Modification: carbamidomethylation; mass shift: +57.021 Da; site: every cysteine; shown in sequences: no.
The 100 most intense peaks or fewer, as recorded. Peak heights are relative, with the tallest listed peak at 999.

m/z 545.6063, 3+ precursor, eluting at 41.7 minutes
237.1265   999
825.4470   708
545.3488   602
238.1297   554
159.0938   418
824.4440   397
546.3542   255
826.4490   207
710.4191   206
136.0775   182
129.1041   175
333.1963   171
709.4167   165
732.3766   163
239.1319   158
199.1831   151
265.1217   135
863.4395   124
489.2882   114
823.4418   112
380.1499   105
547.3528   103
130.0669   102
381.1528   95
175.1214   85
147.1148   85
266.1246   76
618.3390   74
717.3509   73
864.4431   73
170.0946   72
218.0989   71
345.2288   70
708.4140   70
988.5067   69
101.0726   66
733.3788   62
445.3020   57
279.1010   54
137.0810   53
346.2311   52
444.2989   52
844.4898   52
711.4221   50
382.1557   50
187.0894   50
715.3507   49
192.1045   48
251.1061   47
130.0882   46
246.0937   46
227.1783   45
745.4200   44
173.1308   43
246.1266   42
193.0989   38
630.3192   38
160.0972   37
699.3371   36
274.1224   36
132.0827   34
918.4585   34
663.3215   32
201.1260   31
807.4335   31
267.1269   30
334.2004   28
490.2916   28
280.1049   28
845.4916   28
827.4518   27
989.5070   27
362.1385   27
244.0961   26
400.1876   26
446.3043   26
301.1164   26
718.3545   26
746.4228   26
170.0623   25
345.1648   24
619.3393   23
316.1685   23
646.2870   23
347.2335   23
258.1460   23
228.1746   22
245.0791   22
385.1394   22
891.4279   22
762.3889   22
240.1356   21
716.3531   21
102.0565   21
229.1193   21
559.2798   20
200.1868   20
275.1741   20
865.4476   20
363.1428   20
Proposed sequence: VKDESASWNEGVWK
How sure: 99%
Elemental formula: C73H107N19O24
Monoisotopic mass: 1633.7736 Da
Share of listed intensity explained: 19%
Order not fixed by the main ion series: V1-K2, D3-S5, G11-V12
Marked peaks:
y1 +K 147.1148
y2 +W 333.1963
y4 +GV 489.2882
y5 +E 618.3390
y6 +N 732.3766
y7 +W 918.4585
b2 +VK 228.1746
b5 +DES 559.2798
b6 +A 630.3192
b7 +S 717.3509
y1-H2O 129.1041
y1-NH3 130.0882
y2-NH3 316.1685
y6-NH3 715.3507
b7-H2O 699.3371
imm. E 102.0565
imm. W 159.0938
imm. W 13C 160.0972
y2 13C 334.2004
y4 13C 490.2916
y5 13C 619.3393
y6-NH3 13C 716.3531
b7 13C 718.3545
y6 13C 733.3788
Apparently also in the isolation window: TYDYTVGIR, charge 2, m/z 544.28; its peaks: y1 175.1214, b2 265.1217, y3 345.2288, b3 380.1499, y4 444.2989, y5 545.3488, y6 708.4140, y7 823.4418

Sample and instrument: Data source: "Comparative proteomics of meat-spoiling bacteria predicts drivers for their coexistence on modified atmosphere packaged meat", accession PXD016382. The sample: material: bacterial cells; medium: meat simulation medium; time: exponential growth phase. Peptides were generated by digestion with trypsin. Instrument used: Q Exactive HF-X. Fragmentation used: HCD.